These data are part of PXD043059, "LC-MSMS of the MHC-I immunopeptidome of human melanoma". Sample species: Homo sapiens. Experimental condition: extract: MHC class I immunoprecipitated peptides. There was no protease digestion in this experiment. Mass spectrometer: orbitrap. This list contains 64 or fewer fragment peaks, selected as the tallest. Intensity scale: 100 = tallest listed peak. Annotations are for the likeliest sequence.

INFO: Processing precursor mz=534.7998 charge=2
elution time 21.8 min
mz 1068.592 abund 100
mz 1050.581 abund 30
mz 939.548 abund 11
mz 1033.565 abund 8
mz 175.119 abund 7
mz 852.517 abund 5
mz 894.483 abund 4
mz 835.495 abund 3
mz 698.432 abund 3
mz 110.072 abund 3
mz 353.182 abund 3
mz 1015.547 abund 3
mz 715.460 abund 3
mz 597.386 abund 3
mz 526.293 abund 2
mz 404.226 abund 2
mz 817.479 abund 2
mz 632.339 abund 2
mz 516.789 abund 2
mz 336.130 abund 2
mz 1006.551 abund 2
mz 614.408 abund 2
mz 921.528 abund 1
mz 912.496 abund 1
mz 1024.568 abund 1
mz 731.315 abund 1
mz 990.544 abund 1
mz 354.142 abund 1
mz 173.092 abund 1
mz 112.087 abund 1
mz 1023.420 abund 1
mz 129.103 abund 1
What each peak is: 175.12 -> y1, 614.41 -> y5, 715.46 -> y6, 852.52 -> y7, 939.55 -> y8, 354.14 -> b3, 894.48 -> b8, 597.39 -> y5-NH3, 698.43 -> y6-NH3, 835.50 -> y7-NH3, 921.53 -> y8-H2O, 336.13 -> b3-H2O, 526.29 -> parent-NH3 2+, 1068.59 -> parent, 110.07 -> immonium H, 112.09 -> immonium R-NH3
Leading candidate: ESHTGILRR - firm
PTMs: none
Precursor error: +1.4 ppm
Bonds covered: 5 of 8
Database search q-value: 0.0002
From protein: Methionine-R-sulfoxide reductase B2, mitochondrial (MSRB2, Q9Y3D2)
Protein positions: 124-132
Measured neutral mass: 1067.585 Da
Residues the ladder does not order: G5-R8